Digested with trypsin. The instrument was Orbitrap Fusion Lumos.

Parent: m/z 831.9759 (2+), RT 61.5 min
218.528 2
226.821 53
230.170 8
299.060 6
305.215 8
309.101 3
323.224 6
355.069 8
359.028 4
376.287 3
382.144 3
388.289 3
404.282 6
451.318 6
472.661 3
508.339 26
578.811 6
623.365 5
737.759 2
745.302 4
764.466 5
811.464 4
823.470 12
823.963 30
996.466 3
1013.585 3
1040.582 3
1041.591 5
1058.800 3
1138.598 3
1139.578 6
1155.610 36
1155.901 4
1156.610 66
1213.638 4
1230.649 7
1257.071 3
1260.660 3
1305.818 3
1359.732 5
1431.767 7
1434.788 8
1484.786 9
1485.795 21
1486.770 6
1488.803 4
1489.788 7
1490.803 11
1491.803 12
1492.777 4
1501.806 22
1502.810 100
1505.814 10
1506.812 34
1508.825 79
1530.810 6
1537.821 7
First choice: [+304.2071]-VGFRFEDGK[+304.2071]
Est. probability: 90%
Molecular formula: C64[13C]14H121N15[15N]4O20 | Calculated monoisotopic mass: 1661.9386 Da | Backbone bonds with an ion: 5 of 8 | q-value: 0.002 | Precursor neutral mass: 1661.937 Da | Order taken from the database: G2-R4, F5-E6
Peak identities:
* 1155.610 = b7
* 508.339 = y2
* 305.215 = tag ion
* 404.282 = b1
* 451.318 = y1
* 623.365 = y3
* 764.466 = b4
* 1040.582 = b6
* 376.287 = a1